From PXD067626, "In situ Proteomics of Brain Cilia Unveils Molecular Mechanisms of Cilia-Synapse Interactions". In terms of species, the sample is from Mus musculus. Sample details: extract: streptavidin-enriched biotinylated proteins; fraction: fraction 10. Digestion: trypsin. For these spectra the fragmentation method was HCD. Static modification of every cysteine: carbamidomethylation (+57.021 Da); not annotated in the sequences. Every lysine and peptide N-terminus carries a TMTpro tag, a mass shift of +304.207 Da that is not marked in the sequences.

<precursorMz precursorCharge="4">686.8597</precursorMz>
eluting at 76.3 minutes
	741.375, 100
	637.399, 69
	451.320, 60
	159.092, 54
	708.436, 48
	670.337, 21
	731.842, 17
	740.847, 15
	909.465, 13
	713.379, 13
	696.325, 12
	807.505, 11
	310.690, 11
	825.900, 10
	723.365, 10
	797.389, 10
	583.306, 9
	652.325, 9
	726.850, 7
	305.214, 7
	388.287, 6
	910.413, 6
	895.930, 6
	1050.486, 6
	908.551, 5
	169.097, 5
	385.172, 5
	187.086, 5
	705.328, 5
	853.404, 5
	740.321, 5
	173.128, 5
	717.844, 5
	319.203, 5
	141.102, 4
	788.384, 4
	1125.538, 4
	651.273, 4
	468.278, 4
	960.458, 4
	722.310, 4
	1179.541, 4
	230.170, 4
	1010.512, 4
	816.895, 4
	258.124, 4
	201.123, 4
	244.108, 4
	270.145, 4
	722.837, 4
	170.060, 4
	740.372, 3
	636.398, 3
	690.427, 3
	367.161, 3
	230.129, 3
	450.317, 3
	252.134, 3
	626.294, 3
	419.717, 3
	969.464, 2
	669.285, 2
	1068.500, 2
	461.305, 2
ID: YDSAPATDGS[-18.0106]GTALGWTVAWK
Confidence in the match: 60%
Other candidates: YDSAPATDGSGT[-18.0106]ALGWTVAWK, probability 20%; YDSAPATD[-18.0106]GSGTALGWTVAWK, probability 5%; anything else, probability 15%
Same sequence; the site is what is uncertain.
Protein: Streptavidin (P22629); Location: 84-104; Taxon: Streptomyces avidinii
Identified fragments, assuming the first:
741.38	b4+
637.40	y2+
451.32	y1+
159.09	immonium W
708.44	y3+
670.34	b3+
909.47	b6+
713.38	a4+
807.51	y4+
310.69	y2-NH3++
723.37	b4-H2O+
583.31	b2+
652.33	b3-H2O+
305.21	intact tag
908.55	y5+
169.10	internal-AP
385.17	internal-PATD
173.13	internal-TV-CO
319.20	y2++
141.10	internal-AP-CO
1125.54	b8+
468.28	b1+
1010.51	b7+
258.12	internal-AW
201.12	internal-TV
244.11	internal-GW
270.15	internal-PAT
690.43	y3-H2O+
230.13	internal-AW-CO
252.13	internal-PAT-H2O